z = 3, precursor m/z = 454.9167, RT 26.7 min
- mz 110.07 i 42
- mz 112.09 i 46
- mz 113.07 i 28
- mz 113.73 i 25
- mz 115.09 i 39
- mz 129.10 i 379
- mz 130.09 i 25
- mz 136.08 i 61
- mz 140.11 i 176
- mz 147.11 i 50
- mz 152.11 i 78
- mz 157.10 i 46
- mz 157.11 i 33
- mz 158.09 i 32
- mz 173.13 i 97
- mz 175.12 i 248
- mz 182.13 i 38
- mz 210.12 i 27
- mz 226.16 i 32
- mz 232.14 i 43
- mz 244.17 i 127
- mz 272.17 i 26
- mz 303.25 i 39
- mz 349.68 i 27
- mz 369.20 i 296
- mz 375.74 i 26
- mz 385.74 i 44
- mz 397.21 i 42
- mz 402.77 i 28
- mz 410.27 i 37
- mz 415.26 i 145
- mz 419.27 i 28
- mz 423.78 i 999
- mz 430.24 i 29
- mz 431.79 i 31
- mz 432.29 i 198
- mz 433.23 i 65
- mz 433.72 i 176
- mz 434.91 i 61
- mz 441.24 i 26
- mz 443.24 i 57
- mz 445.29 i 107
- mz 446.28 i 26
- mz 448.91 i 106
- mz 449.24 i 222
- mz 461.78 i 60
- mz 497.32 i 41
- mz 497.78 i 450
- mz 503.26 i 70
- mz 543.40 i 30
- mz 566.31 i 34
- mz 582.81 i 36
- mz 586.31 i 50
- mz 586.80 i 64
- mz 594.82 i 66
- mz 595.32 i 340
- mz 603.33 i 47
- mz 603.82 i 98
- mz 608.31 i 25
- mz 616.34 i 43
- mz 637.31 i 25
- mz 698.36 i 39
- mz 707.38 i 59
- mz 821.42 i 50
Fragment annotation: 175.12 y1 +R; 232.14 y2 +G; 369.20 y3 +H; 433.72 y7²⁺; 603.82 y9²⁺ +K[Propionyl]R; 157.10 b2 +GV; 497.32 b4 +K[Propionyl]R; 375.74 b6²⁺ +PR; 497.78 b8²⁺ +ED; 566.31 b9²⁺ +H; 594.82 b10²⁺ +G; 157.11 y1-H2O; 158.09 y1-NH3; 503.26 y8-NH3²⁺; 595.32 y9-NH3²⁺; 586.31 b10-NH3²⁺; 129.10 a2; 448.91 p-H2O³⁺; 449.24 p-NH3³⁺; 110.07 Imm-H; 112.09 Imm-R-NH3
Best hit: GVK[Propionyl]RPREDHGR (fairly confident, 85%)
Molecular formula: C56H95N23O17; Calculated monoisotopic mass: 1361.7276 Da; Precursor error: +0.5 ppm; Share of listed intensity explained: 46%; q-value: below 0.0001; Protein's organism: Homo sapiens; Measured neutral mass: 1361.728 Da; Stretches of unproven order: G1-V2, K3-R4, P5-R6, E7-D8

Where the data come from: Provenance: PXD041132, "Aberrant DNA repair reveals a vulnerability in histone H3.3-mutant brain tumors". The material is from Homo sapiens. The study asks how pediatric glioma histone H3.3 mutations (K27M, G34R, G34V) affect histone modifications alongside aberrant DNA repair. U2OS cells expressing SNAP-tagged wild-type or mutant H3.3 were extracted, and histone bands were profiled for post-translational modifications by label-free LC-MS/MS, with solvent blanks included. Conditions of this sample: strain: U2OS; material: cells (histone gel bands from total extract). The protease used was trypsin. The spectra come from Q Exactive HF, and fragmentation was by HCD.